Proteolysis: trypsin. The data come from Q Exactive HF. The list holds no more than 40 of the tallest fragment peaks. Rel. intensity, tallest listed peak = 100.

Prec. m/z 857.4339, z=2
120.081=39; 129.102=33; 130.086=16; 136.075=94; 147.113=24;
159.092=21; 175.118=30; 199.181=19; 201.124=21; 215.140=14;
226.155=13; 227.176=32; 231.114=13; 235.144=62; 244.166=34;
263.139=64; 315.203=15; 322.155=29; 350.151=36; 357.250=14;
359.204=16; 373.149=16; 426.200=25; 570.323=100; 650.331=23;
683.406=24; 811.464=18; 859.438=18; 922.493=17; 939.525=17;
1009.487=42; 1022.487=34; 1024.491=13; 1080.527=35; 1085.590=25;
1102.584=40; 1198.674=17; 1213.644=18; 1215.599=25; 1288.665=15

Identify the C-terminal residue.
K, that is, lysine.

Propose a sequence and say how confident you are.
YVYWYQQLPGTAPK [almost certain]

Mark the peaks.
129.102 [y1-H2O], 130.086 [y1-NH3], 136.075 [immonium Y], 147.113 [y1], 159.092 [immonium W], 226.155 [y2-H2O], 235.144 [a2], 244.166 [y2], 263.139 [b2], 315.203 [y3], 322.155 [YW-CO internal], 350.151 [YW internal], 426.200 [b3], 570.323 [y6], 683.406 [y7], 811.464 [y8], 922.493 [y9-NH3], 939.525 [y9], 1102.584 [y10], 1288.665 [y11]

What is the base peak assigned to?
Ion: y6. m/z: 570.323. Corresponds to the last 6 residues (PGTAPK), charge 1+.